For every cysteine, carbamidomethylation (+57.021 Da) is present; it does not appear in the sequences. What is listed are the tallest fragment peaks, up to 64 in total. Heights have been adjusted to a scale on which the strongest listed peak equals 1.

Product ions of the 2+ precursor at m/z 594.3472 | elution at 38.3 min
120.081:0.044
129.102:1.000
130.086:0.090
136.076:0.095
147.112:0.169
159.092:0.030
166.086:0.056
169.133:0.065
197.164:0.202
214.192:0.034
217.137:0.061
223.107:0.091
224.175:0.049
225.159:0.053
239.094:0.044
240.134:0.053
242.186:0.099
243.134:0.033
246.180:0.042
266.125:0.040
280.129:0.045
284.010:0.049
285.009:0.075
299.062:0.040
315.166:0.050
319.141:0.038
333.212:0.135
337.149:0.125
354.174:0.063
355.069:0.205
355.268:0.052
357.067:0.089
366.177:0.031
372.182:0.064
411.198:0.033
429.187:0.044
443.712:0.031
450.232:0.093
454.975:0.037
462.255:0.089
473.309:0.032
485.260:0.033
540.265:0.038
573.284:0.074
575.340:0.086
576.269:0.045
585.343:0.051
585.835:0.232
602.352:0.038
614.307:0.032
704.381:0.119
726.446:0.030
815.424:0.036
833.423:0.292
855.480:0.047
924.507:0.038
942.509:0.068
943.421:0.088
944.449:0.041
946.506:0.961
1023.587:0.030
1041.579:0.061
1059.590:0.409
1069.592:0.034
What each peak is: 147.112 y1 +K | 246.180 y2 +V | 333.212 y3 +S | 462.255 y4 +E | 575.340 y5 +I | 704.381 y6 +E | 833.423 y7 +E | 946.506 y8 +L | 1059.590 y9 +I | 242.186 b2 +KI | 355.268 b3 +L | 855.480 b7 | 942.509 b8 +S | 1041.579 b9 +V | 129.102 y1-H2O | 130.086 y1-NH3 | 224.175 b2-H2O | 225.159 b2-NH3 | 924.507 b8-H2O | 214.192 a2 | 585.343 p-H2O 2+ | 585.835 p-NH3 2+ | 243.134 int(LE) | 485.260 int(ILEE)
Interpretation: KILEEIESVK
Confidence in the match: very high, 99%
Mods: none
Formula: C53H94N12O18
Theoretical neutral mass: 1186.6809 Da
Precursor mass error: -0.9 ppm
Backbone bonds with an ion: 9 of 9

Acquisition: The sample was taken from Homo sapiens. The peptide ions were fragmented by HCD.